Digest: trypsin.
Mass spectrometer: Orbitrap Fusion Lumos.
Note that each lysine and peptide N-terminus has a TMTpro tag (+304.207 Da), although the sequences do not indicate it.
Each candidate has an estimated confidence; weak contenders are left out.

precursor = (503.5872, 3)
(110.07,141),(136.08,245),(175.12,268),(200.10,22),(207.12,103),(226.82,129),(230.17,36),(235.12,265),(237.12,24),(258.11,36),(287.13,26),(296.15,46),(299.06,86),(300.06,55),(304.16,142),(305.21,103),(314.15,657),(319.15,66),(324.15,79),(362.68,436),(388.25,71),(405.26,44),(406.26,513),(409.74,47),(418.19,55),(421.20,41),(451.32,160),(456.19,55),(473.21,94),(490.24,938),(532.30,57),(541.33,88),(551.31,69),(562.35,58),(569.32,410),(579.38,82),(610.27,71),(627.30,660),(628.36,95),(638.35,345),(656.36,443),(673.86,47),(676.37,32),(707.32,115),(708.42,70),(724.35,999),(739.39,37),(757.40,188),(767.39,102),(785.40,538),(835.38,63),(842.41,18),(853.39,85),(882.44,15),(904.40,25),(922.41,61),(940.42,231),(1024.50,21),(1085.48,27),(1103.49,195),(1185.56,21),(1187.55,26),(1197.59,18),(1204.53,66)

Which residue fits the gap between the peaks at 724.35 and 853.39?
The observed gap, 129.04, agrees with the residue mass of glutamate (E), 129.04.

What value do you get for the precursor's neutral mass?
1507.740 Da [(m/z − 1.00728) × 3].

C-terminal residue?
Arginine (R)

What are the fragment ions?
175.12 y1, 304.16 y2, 490.24 y3, 627.30 y4, 314.15 y4(2+), 724.35 y5, 362.68 y5(2+), 853.39 y6, 940.42 y7, 1103.49 y8, 406.26 b1, 569.32 b2, 656.36 b3, 785.40 b4, 882.44 b5, 287.13 y2-NH3, 473.21 y3-NH3, 610.27 y4-NH3, 707.32 y5-NH3, 835.38 y6-H2O, 418.19 y6-H2O(2+), 922.41 y7-H2O, 1085.48 y8-H2O, 551.31 b2-H2O, 638.35 b3-H2O, 767.39 b4-H2O, 541.33 a2, 628.36 a3, 757.40 a4, 207.12 int PH-CO, 235.12 int PH, 296.15 int HW-CO, 324.15 int HW, 421.20 int PHW, 110.07 H immonium, 136.08 Y immonium, 305.21 cleaved tag

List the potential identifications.
TYSEPHWER - confident, 99%

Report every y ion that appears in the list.
y1, y2, y3, y4, y5, y6, y7 and y8.

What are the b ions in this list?
b1, b2, b3, b4 and b5.

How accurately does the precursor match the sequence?
Using the theoretical m/z of 503.5866, one obtains an error of +1.2 ppm.